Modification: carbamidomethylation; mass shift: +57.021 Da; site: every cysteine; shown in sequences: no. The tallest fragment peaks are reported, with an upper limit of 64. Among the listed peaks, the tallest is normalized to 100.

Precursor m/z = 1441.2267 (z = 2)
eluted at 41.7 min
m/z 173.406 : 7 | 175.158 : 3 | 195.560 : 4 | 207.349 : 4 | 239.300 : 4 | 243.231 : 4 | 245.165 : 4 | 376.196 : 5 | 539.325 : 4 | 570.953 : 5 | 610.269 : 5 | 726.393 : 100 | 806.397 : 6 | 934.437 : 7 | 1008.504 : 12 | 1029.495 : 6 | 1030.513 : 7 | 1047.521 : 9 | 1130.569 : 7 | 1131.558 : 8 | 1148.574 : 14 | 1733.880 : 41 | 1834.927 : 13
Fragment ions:
ion	m/z
y4	376.20
y8	726.39
y11 +STD	1029.50
y18	1733.88
y19 +T	1834.93
b6	610.27
b8 +PV	806.40
b9 +Q	934.44
b10 +I	1047.52
b11 +T	1148.57
b10-NH3	1030.51
b11-H2O	1130.57
b11-NH3	1131.56
Candidate: FSGFGNPVQITPPPINSVSTDPPGVSGGR
Probability correct: 0.90
Other candidates: none in contention
Elemental formula: C128H197N35O41
Calculated monoisotopic mass: 2880.4406 Da
Error: -0.6 ppm
Intensity explained: 82%
Bond coverage: 8 of 28
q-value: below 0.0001
Source protein: Uncharacterized protein (FEAC_30370, A0A0D8FPM5)
Location: 345-373
Protein's organism: Ferrimicrobium acidiphilum
Order taken from the database: F1-N6, P7-V8, P12-V18, S19-D21, P22-V25, S26-R29

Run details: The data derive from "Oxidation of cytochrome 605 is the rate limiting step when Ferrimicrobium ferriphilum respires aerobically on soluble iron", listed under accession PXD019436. Species: Ferrimicrobium acidiphilum DSM 19497. Sample details: strain: DSM 19497; material: cells. Protease for the digest: trypsin. Precursors were fragmented using HCD; instrument: Orbitrap Fusion.